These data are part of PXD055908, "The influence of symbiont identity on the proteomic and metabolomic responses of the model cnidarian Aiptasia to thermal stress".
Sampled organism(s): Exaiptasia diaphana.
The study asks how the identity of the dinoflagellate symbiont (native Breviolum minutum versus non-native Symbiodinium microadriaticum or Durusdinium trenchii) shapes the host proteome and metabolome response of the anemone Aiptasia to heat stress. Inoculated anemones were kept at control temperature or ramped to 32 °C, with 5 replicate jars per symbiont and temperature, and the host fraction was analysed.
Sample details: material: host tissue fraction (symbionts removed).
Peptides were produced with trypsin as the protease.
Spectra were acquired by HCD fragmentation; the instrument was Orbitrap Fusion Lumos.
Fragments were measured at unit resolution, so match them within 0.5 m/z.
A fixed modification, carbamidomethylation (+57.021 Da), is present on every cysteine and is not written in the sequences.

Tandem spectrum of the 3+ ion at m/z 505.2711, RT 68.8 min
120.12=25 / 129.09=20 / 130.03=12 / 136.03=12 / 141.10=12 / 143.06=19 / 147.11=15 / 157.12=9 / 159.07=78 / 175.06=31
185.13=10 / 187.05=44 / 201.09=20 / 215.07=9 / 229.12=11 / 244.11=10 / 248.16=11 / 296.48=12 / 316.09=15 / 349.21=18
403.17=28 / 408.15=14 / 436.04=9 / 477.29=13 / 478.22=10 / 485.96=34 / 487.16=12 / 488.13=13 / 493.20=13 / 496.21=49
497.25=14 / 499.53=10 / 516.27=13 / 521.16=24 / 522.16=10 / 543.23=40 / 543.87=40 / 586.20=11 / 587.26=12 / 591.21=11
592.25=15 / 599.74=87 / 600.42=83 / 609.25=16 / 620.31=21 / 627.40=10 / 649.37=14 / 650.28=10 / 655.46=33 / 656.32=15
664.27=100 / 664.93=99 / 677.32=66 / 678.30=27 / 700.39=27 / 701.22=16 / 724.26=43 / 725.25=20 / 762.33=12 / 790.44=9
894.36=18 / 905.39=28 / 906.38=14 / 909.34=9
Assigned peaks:
y1 +R 175.06
y3 +LD 403.17
y4 +I 516.27
y5 +A 587.26
y7(2+) +LN 408.15
y8(2+) +R 485.96
y9(2+) +D 543.23
y10(2+) +I 599.74
y11(2+) +E 664.27
b2 +DA 187.05
b3 +E 316.09
a2 159.07
y12(2+) or b6 700.39
Peptide: DAEIDRLNAILDR (99%)
Modified residues: none
Calculated mass: 1512.7896 Da
Explained intensity: 33%
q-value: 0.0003
Stretches of unproven order: D1-A2, L7-N8, L11-D12